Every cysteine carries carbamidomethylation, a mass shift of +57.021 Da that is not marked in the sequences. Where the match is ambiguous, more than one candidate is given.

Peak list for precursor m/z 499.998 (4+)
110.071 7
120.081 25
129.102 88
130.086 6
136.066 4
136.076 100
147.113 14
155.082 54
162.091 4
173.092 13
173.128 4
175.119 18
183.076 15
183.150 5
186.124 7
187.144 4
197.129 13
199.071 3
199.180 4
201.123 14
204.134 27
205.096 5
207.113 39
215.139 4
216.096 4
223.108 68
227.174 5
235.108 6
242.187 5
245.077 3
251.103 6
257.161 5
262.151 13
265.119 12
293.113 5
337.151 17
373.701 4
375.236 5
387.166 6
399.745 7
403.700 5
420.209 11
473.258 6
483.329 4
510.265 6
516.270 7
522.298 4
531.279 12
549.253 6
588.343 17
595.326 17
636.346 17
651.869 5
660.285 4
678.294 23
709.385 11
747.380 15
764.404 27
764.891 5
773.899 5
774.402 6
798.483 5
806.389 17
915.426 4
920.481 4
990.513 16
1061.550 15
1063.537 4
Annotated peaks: y1 at 147.113, y2 at 204.134, y4 at 420.209, y5 at 549.253, y6 at 678.294, y7 at 806.389, y7++ at 403.700, y9 at 990.513, y10 at 1061.550, y10++ at 531.279, y11++ at 595.326, y12++ at 651.869, y13++ at 709.385, y13+++ at 473.258, y14++ at 773.899, y14+++ at 516.270, y1-H2O at 129.102, y1-NH3 at 130.086, y2-H2O at 186.124, y6-H2O at 660.285, y14-H2O++ at 764.891, b2-H2O at 183.076, a2 at 173.092, imm(Y) at 136.076, y14++ isotope at 774.402
Rank 1: EASYEDIKAAIKEESEGK
Match confidence: near certain
Chemical formula: C85H137N21O34
Share of listed intensity explained: 47%
Bonds covered: 12 of 17
Precursor neutral mass: 1995.963 Da
Stretches of unproven order: E1-Y4, A10-I11, S15-E16

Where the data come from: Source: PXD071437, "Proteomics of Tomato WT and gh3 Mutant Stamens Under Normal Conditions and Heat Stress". Species: Solanum lycopersicum. Stamens ground, lysed in SDT buffer, FASP tryptic digestion, nano-UPLC coupled to Q Exactive Plus orbitrap mass spectrometer. Sample conditions: strain: Micro-Tom; material: stamens from 10 mm floral buds. The enzyme used for digestion was trypsin.